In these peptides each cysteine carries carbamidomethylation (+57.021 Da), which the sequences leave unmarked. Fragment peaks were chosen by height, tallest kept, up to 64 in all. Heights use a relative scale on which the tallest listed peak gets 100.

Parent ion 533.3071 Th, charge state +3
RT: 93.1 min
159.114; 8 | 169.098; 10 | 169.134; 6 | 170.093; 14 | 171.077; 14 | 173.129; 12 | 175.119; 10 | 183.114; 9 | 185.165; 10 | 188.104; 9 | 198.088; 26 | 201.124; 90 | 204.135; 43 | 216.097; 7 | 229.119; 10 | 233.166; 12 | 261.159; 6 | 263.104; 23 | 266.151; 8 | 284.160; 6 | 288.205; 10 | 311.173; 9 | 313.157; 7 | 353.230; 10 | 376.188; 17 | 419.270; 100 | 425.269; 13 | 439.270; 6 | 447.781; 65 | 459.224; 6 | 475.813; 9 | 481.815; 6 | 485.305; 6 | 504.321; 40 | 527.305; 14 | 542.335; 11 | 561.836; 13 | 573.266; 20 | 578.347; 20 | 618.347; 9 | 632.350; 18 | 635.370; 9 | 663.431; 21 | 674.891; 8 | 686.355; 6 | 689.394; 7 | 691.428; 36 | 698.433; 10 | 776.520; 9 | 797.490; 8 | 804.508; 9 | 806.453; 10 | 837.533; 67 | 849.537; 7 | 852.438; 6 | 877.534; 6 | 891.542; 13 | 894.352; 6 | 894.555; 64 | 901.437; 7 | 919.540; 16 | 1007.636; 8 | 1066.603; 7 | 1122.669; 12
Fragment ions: none
Suggested sequence: none found
Measured neutral mass: 1596.899 Da

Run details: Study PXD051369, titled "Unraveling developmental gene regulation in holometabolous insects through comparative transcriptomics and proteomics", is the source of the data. The origin of the sample is Bombyx mori. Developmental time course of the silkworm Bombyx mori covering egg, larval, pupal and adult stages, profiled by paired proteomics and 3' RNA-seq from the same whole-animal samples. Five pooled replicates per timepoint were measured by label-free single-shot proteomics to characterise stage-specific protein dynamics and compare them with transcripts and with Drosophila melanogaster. Sample details: material: whole animal; time: pupa, day 3 post-pupation; stage: pupa. Digestion of the proteins employed trypsin. Which instrument and fragmentation? Orbitrap Exploris 480 and HCD.